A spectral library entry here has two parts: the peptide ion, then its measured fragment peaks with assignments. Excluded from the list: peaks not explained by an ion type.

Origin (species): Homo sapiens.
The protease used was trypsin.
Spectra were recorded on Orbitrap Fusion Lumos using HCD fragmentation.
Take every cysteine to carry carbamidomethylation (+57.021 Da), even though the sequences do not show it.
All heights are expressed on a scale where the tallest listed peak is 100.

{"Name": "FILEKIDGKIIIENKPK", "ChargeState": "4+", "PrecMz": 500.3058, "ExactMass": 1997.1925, "ions": [[226.155, 8, "y2-H2O"], [233.165, 100, "a2"], [244.166, 32, "y2"], [261.160, 15, "b2"], [357.215, 5, "int KID"], [371.229, 7, "int LEK"], [372.189, 5, "int ENK"], [414.235, 8, "int KIDG"], [484.313, 7, "int ILEK"], [486.304, 12, "y4"], [580.022, 7, "y15+++"], [597.336, 6, "y5-H2O"], [615.347, 27, "y5"], [684.421, 8, "y12++"], [728.433, 31, "y6"], [748.465, 12, "y13++"], [812.987, 7, "y14++"], [841.517, 25, "y7"], [954.602, 8, "y8"]]}
Probability: 99%

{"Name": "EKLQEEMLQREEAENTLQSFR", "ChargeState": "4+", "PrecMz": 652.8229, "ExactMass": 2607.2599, "ions": [[175.118, 10, "y1"], [198.086, 5, "int NT-H2O"], [216.097, 4, "int NT"], [240.133, 14, "b2-H2O"], [242.148, 4, "int LQ"], [258.145, 3, "b2"], [260.136, 5, "y4-H2O++"], [269.141, 3, "y4++"], [322.185, 4, "y2"], [325.684, 3, "y5++"], [353.216, 2, "b3-H2O"], [371.227, 7, "b3"], [409.218, 30, "y3"], [501.252, 2, "b8++"], [519.265, 8, "y4-H2O"], [520.250, 11, "y4-NH3"], [537.276, 100, "y4"], [610.316, 2, "b5-H2O"], [650.360, 27, "y5"], [707.849, 3, "b11++"], [739.357, 3, "b6-H2O"], [751.408, 6, "y6"], [763.370, 3, "b12-H2O++"], [763.864, 3, "b12-NH3++"], [772.371, 5, "b12++"], [772.873, 6, "b12++ M+1"], [798.881, 4, "b13-H2O++"], [807.889, 10, "b13++"], [865.456, 2, "y7"], [870.395, 3, "b7-H2O"], [872.411, 17, "b14++"], [917.941, 3, "y15-NH3++"], [920.430, 8, "b15-H2O++"], [929.433, 19, "b15++"], [970.950, 10, "b16-H2O++"], [979.956, 6, "b16++"]]}
Probability: 99%

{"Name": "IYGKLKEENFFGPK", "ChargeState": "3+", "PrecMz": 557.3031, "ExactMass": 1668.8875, "ions": [[147.113, 50, "y1"], [226.155, 21, "y2-H2O"], [244.165, 61, "y2"], [249.159, 100, "a2"], [301.187, 69, "y3"], [448.256, 24, "y4"], [462.272, 37, "b4"], [604.819, 25, "y10++"], [697.376, 85, "y12++"], [778.908, 90, "y13++"], [838.411, 27, "y7"], [967.449, 49, "y8"], [1095.548, 48, "y9"], [1208.631, 39, "y10"]]}
Probability: 99%

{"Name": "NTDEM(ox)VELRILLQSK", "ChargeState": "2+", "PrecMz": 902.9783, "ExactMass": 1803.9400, "ions": [[147.113, 71, "y1"], [188.102, 43, "a2"], [216.098, 83, "b2"], [234.144, 100, "y2"], [344.192, 33, "y3-H2O"], [345.176, 52, "y3-NH3"], [362.203, 44, "y3"], [475.287, 41, "y4"], [870.980, 68, "parent-CH4SO++"], [970.639, 23, "y8"], [1099.682, 38, "y9"], [1281.785, 23, "y11-CH4SO"], [1410.828, 33, "y12-CH4SO"], [1443.752, 24, "b12"]]}
Probability: 99%